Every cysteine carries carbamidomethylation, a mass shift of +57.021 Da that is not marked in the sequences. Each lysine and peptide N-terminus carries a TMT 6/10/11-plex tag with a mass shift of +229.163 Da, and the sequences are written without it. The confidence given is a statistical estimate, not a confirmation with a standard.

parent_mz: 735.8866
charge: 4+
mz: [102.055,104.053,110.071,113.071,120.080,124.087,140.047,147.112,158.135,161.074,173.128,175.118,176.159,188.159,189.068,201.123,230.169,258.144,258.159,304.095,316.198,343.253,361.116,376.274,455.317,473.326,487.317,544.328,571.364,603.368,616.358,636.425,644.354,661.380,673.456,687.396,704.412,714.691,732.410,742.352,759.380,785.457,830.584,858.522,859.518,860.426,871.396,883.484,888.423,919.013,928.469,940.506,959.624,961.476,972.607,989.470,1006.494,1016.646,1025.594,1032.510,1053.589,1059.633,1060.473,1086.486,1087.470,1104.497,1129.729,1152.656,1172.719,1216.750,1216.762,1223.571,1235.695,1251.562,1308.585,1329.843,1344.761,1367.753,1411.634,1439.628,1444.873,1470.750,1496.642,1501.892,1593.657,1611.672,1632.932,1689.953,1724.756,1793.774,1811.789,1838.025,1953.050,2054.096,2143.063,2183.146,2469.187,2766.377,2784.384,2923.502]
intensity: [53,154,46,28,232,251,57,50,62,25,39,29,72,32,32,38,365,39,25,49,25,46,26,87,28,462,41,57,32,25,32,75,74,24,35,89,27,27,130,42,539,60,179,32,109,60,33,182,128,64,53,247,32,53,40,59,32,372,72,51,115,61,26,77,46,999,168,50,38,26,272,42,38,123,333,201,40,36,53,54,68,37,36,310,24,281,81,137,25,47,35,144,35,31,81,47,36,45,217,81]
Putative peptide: REEDETDFGMGDLSIGEKPK, probability 0.99
Mods: only the fixed ones | Molecular formula: C118[13C]12H209N28[15N]3O43S | Calculated monoisotopic mass: 2939.5155 Da | Error: +0.6 ppm | Explained intensity: 68% | Bonds covered: 18 of 19 | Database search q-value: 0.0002 | From protein: W2 domain-containing protein (NEMVEDRAFT_v1g247758, A7SW78) | Measured neutral mass: 2939.517 Da | Residues the ladder does not order: R1-E2
Peak identities: {"y1": 376.27, "y2": 473.33, "y3": 830.58, "y4": 959.62, "y5": 1016.65, "y6": 1129.73, "y7": 1216.76, "y8": 1329.84, "y9": 1444.87, "y10": 1501.89, "y11": 1632.93, "y12": 1689.95, "y13^2": 919.01, "b2^2": 258.16, "b3": 644.35, "b4": 759.38, "b5": 888.42, "b6": 989.47, "b7": 1104.50, "b8": 1251.56, "b9": 1308.59, "b10": 1439.63, "b11": 1496.64, "b12": 1611.67, "b13": 1724.76, "b14": 1811.79, "y2-H2O": 455.32, "b4-NH3": 742.35, "b5-NH3": 871.40, "b7-H2O": 1086.49, "b7-NH3": 1087.47, "b12-H2O": 1593.66, "b14-H2O": 1793.77, "a2": 487.32, "a3": 616.36, "a5": 860.43, "a6": 961.48, "a8": 1223.57, "a10": 1411.63, "precursor^2": 1470.75, "int. GM-CO": 161.07, "int. LS-CO": 173.13, "int. GM": 189.07, "int. LS": 201.12, "int. SIG": 258.14, "int. MGD": 304.10, "int. GMGD": 361.12, "int. GEK": 544.33, "imm(E)": 102.06, "imm(M)": 104.05, "imm(F)": 120.08, "whole tag": 230.17}

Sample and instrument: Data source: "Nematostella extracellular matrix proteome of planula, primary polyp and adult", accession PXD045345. Material from Nematostella vectensis was analysed. Recorded for this sample: material: decellularized mesoglea (extracellular matrix). Digestion enzyme: trypsin. Tandem mass spectra were obtained on Q Exactive.